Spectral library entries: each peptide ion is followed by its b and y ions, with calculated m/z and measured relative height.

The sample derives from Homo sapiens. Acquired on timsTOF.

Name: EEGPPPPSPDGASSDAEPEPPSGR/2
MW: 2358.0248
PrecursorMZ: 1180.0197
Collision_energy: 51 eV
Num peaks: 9
416.23 62 y4+
510.22 30 b5+
513.28 72 y5+
607.27 100 b6+
739.37 76 y7+
791.36 47 b8+
868.42 70 y8+
1131.50 58 b12+
1299.58 61 y13+

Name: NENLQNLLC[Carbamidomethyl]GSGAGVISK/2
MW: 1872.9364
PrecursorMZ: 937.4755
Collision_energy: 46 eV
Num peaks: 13
358.14 100 b3+
471.22 67 b4+
503.32 40 y5+
599.28 53 b5+
631.38 8 y7+
713.32 36 b6+
775.43 44 y9+
826.41 46 b7+
935.46 58 y10+
939.49 19 b8+
1048.55 23 y11+
1161.63 55 y12+
1275.67 65 y13+

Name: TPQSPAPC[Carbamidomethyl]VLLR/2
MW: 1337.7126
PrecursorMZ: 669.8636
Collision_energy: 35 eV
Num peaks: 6
414.20 100 b4+
500.36 48 y4+
582.29 45 b6+
757.44 55 y6+
925.53 24 y8+
1012.56 58 y9+

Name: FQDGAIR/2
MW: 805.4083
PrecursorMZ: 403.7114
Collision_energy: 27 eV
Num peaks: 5
359.24 37 y3+
391.16 16 b3+
416.26 98 y4+
531.29 100 y5+
659.35 43 y6+

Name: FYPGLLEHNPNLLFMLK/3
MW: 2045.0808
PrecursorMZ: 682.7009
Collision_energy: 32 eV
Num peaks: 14
538.31 100 y4+
613.84 77 y10++
651.39 78 y5+
678.36 97 y11++
691.38 78 b6+
764.47 97 y6+
791.44 74 y13++
819.96 59 y14++
868.48 84 y15++
878.52 76 y7+
950.01 74 y16++
975.57 67 y8+
1071.53 76 b9+
1089.61 50 y9+

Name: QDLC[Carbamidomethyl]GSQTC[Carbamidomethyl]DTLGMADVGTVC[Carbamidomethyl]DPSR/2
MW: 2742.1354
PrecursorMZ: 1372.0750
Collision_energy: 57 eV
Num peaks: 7
359.20 95 y3+
634.26 81 y5+
733.33 82 y6+
834.38 91 y7+
891.40 100 y8+
990.47 53 y9+
1176.53 32 y11+

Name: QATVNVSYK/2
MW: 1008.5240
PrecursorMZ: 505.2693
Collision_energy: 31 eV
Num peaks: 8
310.18 57 y2+
397.21 41 y3+
400.22 39 b4+
496.28 30 y4+
514.26 100 b5+
613.33 34 b6+
700.36 25 b7+
810.44 11 y7+

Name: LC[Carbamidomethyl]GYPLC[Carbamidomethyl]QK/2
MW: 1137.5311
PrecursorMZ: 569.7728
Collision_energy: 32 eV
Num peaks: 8
331.14 76 b3+
435.20 28 y3+
548.29 39 y4+
591.26 40 b5+
645.34 100 y5+
808.40 43 y6+
865.42 56 y7+
1025.45 35 y8+

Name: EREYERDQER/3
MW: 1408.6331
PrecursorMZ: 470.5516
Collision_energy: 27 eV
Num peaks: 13
286.15 43 b2+
304.16 63 y2+
415.19 45 b3+
416.70 100 y6++
432.20 34 b6++
432.22 5 y3+
489.72 49 b7++
547.25 45 y4+
553.75 39 b8++
562.75 63 y8++
578.26 31 b4+
618.27 55 b9++
707.30 34 b5+